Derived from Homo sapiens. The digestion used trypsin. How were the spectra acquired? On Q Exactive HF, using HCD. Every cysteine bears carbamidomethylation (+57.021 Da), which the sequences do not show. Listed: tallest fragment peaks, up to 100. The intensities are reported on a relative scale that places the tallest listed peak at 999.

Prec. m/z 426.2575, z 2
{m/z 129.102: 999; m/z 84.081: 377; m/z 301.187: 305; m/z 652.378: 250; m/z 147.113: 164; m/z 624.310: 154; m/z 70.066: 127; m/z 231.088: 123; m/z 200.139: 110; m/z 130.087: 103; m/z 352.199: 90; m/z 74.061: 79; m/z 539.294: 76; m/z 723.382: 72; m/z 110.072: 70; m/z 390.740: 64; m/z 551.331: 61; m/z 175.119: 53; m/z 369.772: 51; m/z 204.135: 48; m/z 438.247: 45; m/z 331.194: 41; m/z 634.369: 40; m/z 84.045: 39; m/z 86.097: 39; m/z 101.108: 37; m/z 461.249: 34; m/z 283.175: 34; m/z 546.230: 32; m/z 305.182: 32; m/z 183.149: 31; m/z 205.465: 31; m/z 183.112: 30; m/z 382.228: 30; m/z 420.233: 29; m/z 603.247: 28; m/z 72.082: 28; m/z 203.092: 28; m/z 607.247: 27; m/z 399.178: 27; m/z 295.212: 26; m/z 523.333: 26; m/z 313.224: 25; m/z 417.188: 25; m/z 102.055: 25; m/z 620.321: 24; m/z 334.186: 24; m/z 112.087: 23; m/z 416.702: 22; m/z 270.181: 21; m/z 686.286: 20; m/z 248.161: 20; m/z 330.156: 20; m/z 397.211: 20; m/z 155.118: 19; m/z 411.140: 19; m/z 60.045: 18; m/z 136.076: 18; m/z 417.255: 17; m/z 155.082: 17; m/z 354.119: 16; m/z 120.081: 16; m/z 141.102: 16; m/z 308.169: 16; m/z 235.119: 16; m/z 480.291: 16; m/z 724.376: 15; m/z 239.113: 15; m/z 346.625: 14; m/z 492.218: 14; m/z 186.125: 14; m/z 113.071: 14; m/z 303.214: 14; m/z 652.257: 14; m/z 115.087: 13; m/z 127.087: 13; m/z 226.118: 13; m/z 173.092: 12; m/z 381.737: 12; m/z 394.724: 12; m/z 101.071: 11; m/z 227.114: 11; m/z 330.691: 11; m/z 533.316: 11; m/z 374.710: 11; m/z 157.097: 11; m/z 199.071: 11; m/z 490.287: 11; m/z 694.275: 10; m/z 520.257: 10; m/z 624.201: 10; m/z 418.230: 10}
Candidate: AKLTHPGK 99%
Elemental formula: C38H66N12O10; Theoretical neutral mass: 850.5025 Da; Mass error: -2.4 ppm; Organism: Homo sapiens; Observed mass: 850.500 Da; Order taken from the database: none
Fragment assignments: 147.113: y1; 204.135: y2; 301.187: y3; 438.247: y4; 539.294: y5; 652.378: y6; 390.740: y7 2+; 200.139: b2; 313.224: b3; 551.331: b5; 129.102: y1-H2O; 130.087: y1-NH3; 186.125: y2-H2O; 283.175: y3-H2O; 420.233: y4-H2O; 634.369: y6-H2O; 381.737: y7-H2O 2+; 382.228: y7-NH3 2+; 183.112: b2-NH3; 295.212: b3-H2O; 533.316: b5-H2O; 523.333: a5; 417.255: precursor-H2O 2+; 334.186: internal LTH-H2O; 352.199: internal LTH; 480.291: internal KLTH; 70.066: P immonium; 74.061: T immonium; 84.081: K-NH3 immonium; 86.097: L/I immonium; 101.108: K immonium; 110.072: H immonium